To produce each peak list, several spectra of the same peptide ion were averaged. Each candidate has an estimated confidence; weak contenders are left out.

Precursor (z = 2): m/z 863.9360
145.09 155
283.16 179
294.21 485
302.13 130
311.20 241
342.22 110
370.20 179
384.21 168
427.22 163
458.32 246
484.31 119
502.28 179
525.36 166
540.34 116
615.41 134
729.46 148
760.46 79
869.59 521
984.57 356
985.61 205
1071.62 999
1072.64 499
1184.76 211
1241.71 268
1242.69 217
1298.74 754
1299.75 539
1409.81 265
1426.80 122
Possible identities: {"SGGVQGGISN(+0.98)GEIIYFK": "confident"}
Mods: deamidation on N10
Elemental formula: C77H119N19O26
Calculated mass: 1725.8574 Da
Fragment matches:
mz,ion
1071.62,y9
1298.74,y12
1299.75,y12 13C
869.59,y7
1072.64,y9 13C
294.21,y2
984.57,y8
1241.71,y11
1409.81,y13-17
458.32,a6
1242.69,y11 13C
1184.76,y10
985.61,y8 13C
283.16,b4-18
525.36,b7-18
145.09,b2
1426.80,y13

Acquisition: Source organism: Zea mays. Precursor fragmentation: HCD. The fragment scans are low resolution (about ±0.5 m/z).